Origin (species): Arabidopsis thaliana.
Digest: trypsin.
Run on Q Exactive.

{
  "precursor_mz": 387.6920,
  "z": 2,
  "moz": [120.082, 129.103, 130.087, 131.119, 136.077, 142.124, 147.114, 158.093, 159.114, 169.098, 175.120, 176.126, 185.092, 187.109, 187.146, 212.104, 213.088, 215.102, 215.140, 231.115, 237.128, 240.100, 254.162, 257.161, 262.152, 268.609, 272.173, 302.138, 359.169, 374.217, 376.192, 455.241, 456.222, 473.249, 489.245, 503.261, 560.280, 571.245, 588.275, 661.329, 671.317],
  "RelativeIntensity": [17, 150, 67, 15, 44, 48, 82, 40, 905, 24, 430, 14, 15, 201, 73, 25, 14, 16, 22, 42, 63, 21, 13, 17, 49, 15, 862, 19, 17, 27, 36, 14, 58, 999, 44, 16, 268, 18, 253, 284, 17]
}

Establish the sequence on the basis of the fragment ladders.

The precursor appears at m/z 387.6920 with charge 2+; its neutral mass is 773.369 Da.

y series, C-terminal residue first, counted from water plus a proton (19.018):
y1 175.120: +156.102 = R
y2 262.152: +87.032 = S
y3 376.192: +114.040 = N
y4 473.249: +97.057 = P
y5 588.275: +115.026 = D
What remains between the final y ion and the whole peptide (MH+)? 186.10 = a gap consistent with S + V

Stepping through the b ions from the N-terminus, beginning from a proton (1.007):
b2 187.109: +186.102 = a gap consistent with S + V
b3 302.138: +115.029 = D

Partial sequence: <186.102>DPNSR.

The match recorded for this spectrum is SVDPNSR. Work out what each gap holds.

- SV: calculated 186.100, observed 186.102
Calculated mass 773.367 Da; observed 773.369 Da.

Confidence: secure
Peak identities:
- y1-17, 158.09
- a2, 159.11
- b2-18, 169.10
- y1, 175.12
- internal DP-28, 185.09
- b2, 187.11
- internal PN, 212.10
- internal DP, 213.09
- internal VD, 215.10
- y4^2, 237.13
- y2, 262.15
- b3, 302.14
- y3-17, 359.17
- y3, 376.19
- y4-18, 455.24
- y4-17, 456.22
- y4, 473.25
- y5-17, 571.25
- y5, 588.28